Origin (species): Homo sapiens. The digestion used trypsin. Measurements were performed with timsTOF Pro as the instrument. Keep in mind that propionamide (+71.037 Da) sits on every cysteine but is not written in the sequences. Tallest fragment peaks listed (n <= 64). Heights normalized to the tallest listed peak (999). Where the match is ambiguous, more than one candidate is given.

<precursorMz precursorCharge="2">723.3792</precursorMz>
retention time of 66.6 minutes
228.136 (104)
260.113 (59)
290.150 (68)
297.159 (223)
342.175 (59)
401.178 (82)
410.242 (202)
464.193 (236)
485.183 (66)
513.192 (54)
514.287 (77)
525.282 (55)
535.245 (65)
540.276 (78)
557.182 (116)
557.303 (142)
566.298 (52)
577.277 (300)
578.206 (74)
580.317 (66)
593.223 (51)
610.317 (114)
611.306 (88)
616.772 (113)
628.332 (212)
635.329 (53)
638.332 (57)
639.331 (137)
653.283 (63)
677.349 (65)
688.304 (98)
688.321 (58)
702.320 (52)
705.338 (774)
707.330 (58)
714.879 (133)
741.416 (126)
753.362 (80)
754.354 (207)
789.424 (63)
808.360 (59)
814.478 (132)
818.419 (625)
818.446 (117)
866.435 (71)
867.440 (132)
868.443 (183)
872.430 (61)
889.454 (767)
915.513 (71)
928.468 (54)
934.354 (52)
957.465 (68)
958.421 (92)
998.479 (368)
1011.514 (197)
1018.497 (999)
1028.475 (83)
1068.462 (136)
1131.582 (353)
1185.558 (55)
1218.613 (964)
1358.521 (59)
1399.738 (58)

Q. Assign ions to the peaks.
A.
ion	m/z
y2	290.15
y3	464.19
y4	577.28
y5	705.34
y6	818.42
y7	889.45
y8	1018.50
y9	1131.58
y9 2+	566.30
y10	1218.61
b2	228.14
b5	557.30
b6	628.33
b7	741.42
y5-NH3	688.30
y7-NH3	872.43
b3-H2O	297.16
b4-H2O	410.24
b5-NH3	540.28
b6-H2O	610.32
b6-NH3	611.31

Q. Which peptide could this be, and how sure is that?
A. NLSLEAIQLCDR (prob. 99%)

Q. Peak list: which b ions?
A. b2, b5, b6 and b7.